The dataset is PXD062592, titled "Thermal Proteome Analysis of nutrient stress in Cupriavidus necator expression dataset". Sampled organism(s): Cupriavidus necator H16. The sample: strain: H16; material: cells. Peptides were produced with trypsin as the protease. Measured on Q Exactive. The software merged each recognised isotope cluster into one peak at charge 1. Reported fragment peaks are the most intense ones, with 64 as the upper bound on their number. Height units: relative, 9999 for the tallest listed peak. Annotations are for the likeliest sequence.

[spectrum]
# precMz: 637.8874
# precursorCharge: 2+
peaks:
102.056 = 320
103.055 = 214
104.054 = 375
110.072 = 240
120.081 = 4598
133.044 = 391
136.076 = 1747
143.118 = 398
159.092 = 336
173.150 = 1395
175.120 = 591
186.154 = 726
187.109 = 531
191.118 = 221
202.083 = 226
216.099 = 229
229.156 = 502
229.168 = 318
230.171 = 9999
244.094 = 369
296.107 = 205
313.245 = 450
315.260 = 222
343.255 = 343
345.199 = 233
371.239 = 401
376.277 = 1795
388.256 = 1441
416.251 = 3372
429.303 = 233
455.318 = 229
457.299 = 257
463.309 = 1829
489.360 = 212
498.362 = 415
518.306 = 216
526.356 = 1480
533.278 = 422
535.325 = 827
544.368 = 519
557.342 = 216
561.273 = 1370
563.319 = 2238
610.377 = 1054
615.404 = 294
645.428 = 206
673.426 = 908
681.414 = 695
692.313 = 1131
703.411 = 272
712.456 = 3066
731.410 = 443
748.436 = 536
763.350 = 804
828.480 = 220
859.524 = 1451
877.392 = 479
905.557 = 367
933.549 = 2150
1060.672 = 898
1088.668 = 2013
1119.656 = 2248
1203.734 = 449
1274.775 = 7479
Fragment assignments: imm F = 120.081; imm W = 159.092; y2 = 187.109; whole tag = 230.171; a1 = 388.256; b1 = 416.251; y3-H2O = 526.356; a2 = 535.325; y3 = 544.368; b2 = 563.319; y4 = 615.404; internal-FPAK[TMT6plex] = 673.426; a4 = 703.411; y5 = 712.456; b4 = 731.410; y6 = 859.524; a5 = 1060.672; b5 = 1088.668; precursor = 1274.775
Candidate: [TMT6plex]-WFPAK[TMT6plex]PA
Reliability: 98%
PTMs: a TMT 6/10/11-plex tag on the N-terminus and a TMT 6/10/11-plex tag on K5; Molecular formula: C58[13C]8H97N11[15N]2O12; Theoretical neutral mass: 1273.7589 Da; Error: +1.1 ppm; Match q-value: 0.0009; Protein match: DNA-binding protein (H16_B1248, Q0K1T6); Location: 129-135; Species: Cupriavidus necator; Observed mass: 1273.760 Da; Order taken from the database: P6-A7